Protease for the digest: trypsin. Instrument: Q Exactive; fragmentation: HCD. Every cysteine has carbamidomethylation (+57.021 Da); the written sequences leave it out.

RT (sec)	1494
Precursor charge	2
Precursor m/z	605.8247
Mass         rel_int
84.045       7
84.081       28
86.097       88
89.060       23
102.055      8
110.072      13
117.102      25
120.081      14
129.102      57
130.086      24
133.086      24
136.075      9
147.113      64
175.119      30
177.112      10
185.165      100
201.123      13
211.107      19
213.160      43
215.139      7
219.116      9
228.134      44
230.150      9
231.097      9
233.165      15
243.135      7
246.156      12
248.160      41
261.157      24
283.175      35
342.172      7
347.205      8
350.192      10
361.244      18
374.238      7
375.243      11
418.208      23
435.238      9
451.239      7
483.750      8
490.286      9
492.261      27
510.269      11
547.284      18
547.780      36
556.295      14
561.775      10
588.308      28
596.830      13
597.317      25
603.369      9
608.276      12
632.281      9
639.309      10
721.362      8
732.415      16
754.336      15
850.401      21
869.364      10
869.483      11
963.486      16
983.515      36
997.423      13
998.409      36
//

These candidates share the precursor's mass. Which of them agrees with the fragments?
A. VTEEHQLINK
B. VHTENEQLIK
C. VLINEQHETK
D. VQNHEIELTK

Answer: D

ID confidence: 99%
Fragment annotation: imm. E-18 = 84.045, imm. K-17 = 84.081, imm. L/I = 86.097, imm. E = 102.055, imm. H = 110.072, y1-18 = 129.102, y1-17 = 130.086, y1 = 147.113, b2-17 = 211.107, int. LT = 215.139, b2 = 228.134, y2-18 = 230.150, int. EI = 243.135, y2 = 248.160, b3 = 342.172, y3 = 361.244, y7(2+) = 435.238, y8-17(2+) = 483.750, y4 = 490.286, y8(2+) = 492.261, y9-18(2+) = 547.284, y9-17(2+) = 547.780, y9(2+) = 556.295, p-17(2+) = 597.317, y5 = 603.369, b5 = 608.276, b6 = 721.362, y6 = 732.415, b7 = 850.401, b8 = 963.486, y8 = 983.515
Another precursor seems to contribute: VIEDNEYTAR/2 at m/z 605.29, with y1 = 175.119, b2 = 213.160, y2 = 246.156, y3 = 347.205, y4 = 510.269, y5 = 639.309, y8 = 997.423